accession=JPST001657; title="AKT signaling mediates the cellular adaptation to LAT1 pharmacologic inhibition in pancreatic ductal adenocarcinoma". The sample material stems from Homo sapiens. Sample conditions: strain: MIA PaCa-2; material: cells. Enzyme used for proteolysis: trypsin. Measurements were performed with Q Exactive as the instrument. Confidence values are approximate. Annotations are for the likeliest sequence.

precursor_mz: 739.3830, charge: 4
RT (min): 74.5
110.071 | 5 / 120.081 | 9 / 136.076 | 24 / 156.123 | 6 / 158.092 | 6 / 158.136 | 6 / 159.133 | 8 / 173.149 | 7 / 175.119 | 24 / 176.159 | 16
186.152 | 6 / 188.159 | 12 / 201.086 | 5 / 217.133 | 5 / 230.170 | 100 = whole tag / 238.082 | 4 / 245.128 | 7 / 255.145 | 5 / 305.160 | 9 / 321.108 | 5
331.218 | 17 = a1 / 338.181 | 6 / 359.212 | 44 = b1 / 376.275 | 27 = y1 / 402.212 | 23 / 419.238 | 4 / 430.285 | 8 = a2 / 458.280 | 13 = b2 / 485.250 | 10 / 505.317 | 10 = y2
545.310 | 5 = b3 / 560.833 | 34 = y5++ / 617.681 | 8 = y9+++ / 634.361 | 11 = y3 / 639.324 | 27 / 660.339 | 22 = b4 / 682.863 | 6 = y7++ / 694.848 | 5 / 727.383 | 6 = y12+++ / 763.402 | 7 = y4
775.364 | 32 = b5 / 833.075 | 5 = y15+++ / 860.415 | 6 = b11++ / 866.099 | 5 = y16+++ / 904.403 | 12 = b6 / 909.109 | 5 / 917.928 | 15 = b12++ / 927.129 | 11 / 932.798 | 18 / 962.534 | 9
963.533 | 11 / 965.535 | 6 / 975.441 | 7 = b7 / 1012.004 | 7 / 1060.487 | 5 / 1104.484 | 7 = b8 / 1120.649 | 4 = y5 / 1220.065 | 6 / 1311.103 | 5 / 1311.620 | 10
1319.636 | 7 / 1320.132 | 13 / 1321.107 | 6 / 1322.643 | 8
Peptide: [TMT6plex]-EVSDDEAEEK[TMT6plex]EDK[TMT6plex]EEEK[TMT6plex]
Confidence: firm
Modifications: a TMT 6/10/11-plex tag on the N-terminus, a TMT 6/10/11-plex tag on K10, a TMT 6/10/11-plex tag on K13 and a TMT 6/10/11-plex tag on K17
Formula: C113[13C]16H208N24[15N]4O49
Error: -1.2 ppm
Matched intensity: 53%
Cleavages seen: 15 of 16
Species: Homo sapiens